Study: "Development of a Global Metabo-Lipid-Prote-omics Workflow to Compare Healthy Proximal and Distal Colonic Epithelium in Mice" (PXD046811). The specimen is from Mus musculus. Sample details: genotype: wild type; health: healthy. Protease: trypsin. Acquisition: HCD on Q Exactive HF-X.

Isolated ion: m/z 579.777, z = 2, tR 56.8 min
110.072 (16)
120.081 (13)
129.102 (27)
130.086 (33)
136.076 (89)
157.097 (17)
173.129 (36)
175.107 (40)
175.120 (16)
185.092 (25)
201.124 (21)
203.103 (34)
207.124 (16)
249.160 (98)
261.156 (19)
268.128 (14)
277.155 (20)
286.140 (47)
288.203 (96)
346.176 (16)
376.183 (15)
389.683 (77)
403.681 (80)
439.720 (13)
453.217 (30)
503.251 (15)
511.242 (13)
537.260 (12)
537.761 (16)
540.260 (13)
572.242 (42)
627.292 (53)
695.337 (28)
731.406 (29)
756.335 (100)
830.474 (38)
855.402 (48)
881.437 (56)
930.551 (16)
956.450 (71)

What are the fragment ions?
175.120 = y1 +R; 540.260 = y4 +SFM; 627.292 = y5 +S; 756.335 = y6 +E; 855.402 = y7 +V; 956.450 = y8 +T; 203.103 = b2 +TT; 185.092 = b2-18; 286.140 = b3-18; 175.107 = a2; 120.081 = F immonium

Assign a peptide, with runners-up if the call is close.
TTTVESSFMR
How sure: 0.99
Lower-ranked matches: n/a